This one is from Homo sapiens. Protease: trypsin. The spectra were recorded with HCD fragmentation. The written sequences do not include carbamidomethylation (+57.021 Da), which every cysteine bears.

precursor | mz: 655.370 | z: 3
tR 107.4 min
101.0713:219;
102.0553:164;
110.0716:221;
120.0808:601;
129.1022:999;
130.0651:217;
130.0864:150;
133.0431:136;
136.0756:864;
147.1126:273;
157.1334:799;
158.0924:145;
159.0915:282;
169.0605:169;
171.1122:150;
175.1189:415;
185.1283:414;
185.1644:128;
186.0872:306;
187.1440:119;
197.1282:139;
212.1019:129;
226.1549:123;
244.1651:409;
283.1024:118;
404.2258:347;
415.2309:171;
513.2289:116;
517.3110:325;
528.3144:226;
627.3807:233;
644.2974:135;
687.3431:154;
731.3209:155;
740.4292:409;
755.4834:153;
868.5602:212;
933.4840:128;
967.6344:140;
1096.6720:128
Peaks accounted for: y1 +K (147.1126) | y2 +P (244.1651) | y4 +GN (415.2309) | y5 +L (528.3144) | y6 +V (627.3807) | y7 +K (755.4834) | y8 +L (868.5602) | y9 +V (967.6344) | y10 +E (1096.6720) | y14(2+) (740.4292) | b2 +AL (185.1283) | y1-H2O (129.1022) | y1-NH3 (130.0864) | y2-H2O (226.1549) | a2 (157.1334) | internal PTNAE (513.2289) | imm. Q (101.0713) | imm. E (102.0553)
Assignment: ALGQNPTNAEVLKVLGNPK at M+1 85%
Modified residues: none; Elemental formula: C86H147N25O27; Calculated mass: 1962.0898 Da; Intensity explained: 50%; Bonds covered: 11 of 18